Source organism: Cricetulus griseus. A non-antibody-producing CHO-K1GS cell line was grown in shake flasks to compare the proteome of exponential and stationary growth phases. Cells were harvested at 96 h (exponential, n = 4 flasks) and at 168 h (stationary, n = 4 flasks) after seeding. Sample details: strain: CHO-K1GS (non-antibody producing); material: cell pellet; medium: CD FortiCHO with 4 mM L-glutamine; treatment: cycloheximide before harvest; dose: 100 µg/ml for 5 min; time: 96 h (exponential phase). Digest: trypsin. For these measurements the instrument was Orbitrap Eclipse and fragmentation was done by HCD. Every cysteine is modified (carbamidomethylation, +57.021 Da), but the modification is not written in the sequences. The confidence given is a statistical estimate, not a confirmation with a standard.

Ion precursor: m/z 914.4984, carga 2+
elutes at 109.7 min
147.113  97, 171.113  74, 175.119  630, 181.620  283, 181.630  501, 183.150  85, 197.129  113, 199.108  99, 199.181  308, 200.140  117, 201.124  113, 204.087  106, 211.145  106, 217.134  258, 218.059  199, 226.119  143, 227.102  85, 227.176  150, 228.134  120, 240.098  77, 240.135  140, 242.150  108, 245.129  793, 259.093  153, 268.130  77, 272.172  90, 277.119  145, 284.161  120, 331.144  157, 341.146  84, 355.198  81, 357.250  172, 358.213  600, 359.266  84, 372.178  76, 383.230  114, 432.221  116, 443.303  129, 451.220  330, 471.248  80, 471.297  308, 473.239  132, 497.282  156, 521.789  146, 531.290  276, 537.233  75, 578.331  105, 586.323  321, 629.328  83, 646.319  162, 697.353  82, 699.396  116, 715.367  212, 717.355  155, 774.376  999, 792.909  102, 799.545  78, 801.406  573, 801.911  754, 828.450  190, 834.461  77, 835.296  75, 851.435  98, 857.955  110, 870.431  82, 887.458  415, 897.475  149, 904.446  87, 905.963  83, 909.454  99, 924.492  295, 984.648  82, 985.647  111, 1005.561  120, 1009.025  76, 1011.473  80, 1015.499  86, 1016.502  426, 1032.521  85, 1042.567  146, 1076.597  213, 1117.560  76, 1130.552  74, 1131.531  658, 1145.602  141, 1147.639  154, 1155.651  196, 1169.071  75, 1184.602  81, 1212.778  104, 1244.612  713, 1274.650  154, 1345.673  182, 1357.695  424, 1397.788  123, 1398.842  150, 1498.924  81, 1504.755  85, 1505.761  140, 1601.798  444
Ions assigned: y1 = 175.119, y3 = 432.221, y4 = 531.290, y5 = 646.319, y6 = 717.355, y7 = 774.376, y8 = 887.458, y9 = 1016.502, y10 = 1131.531, y11 = 1244.612, y12 = 1357.695, y13 = 1504.755, y14^2+ = 801.406, y15^2+ = 857.955, b2 = 227.176, b4 = 471.297, y8-17 = 870.431, a2 = 199.181, a4 = 443.303, internal IGA = 242.150, internal IPF = 358.213, internal ILDE = 471.248, internal PFILD = 586.323, internal PFILDE = 715.367, y14^2+ iso1 = 801.911, y13 iso1 = 1505.761
Best candidate: IIPFILDEIGADVQER
Match probability: 99%
Could also be: none
Elemental formula: C83H134N20O26 | Monoisotopic mass: 1826.9778 Da | Precursor error: +2.4 ppm | Share of listed intensity explained: 46% | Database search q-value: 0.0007 | Protein: Pyrroline-5-carboxylate reductase (Pycr2, G3HV63) | Protein positions: 74-89 | Taxon: Cricetulus griseus | Measured neutral mass: 1826.982 Da | Cleavage: one end was not made by the enzyme | Order taken from the database: Q14-E15